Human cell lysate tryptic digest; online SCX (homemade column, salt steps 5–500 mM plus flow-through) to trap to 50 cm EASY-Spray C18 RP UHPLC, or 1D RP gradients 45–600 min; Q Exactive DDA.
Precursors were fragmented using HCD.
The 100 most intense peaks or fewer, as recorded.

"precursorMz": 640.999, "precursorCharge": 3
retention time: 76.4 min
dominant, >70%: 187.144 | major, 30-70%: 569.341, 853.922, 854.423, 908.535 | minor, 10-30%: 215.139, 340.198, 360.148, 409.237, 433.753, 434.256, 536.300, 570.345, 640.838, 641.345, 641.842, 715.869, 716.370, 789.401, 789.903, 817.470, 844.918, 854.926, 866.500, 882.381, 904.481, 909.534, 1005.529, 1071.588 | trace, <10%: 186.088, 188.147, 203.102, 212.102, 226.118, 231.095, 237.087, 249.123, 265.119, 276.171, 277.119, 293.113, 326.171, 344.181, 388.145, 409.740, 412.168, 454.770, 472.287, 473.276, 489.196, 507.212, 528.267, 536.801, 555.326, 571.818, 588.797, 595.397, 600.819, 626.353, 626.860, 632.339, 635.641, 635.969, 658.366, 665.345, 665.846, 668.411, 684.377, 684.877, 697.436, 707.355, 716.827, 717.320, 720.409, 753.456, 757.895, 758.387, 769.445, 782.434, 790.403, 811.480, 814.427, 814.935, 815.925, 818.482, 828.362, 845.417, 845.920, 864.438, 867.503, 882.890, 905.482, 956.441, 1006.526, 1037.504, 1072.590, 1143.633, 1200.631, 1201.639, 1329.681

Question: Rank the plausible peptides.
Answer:
* TIEFTEEYPNKPPTVR, probability 0.99

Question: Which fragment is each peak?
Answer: 187.144 a2, 188.147 a2 isotope, 203.102 int TE-CO, 212.102 int PN, 215.139 b2, 231.095 int TE, 249.123 int FT, 265.119 int EY-CO, 276.171 y5-H2O^2, 277.119 int EF, 293.113 int EY, 326.171 b3-H2O, 340.198 int PNK, 344.181 b3, 454.770 y8^2, 472.287 y4, 507.212 int EFTE, 536.300 y9^2, 536.801 y9^2 isotope, 569.341 y5, 570.345 y5 isotope, 600.819 y10^2, 665.345 y11^2, 665.846 y11^2 isotope, 697.436 y6, 707.355 y12-NH3^2, 715.869 y12^2, 716.370 y12^2 isotope, 716.827 b12-NH3^2, 789.401 y13^2, 789.903 y13^2 isotope, 790.403 y13^2 2nd isotope, 811.480 y7, 844.918 y14-H2O^2, 845.417 y14-H2O^2 isotope, 845.920 y14-H2O^2 2nd isotope, 853.922 y14^2, 854.423 y14^2 isotope, 854.926 y14^2 2nd isotope, 908.535 y8, 909.534 y8 isotope, 1071.588 y9, 1072.590 y9 isotope, 1200.631 y10, 1201.639 y10 isotope, 1329.681 y11

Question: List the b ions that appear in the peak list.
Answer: b2 and b3.

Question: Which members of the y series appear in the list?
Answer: y4, y5, y6, y7, y8, y9, y10, y11, y12, y13 and y14.

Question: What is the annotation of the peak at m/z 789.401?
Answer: The signal at m/z 789.401 is annotated y13^2: the last 13 residues (FTEEYPNKPPTVR), charge 2+.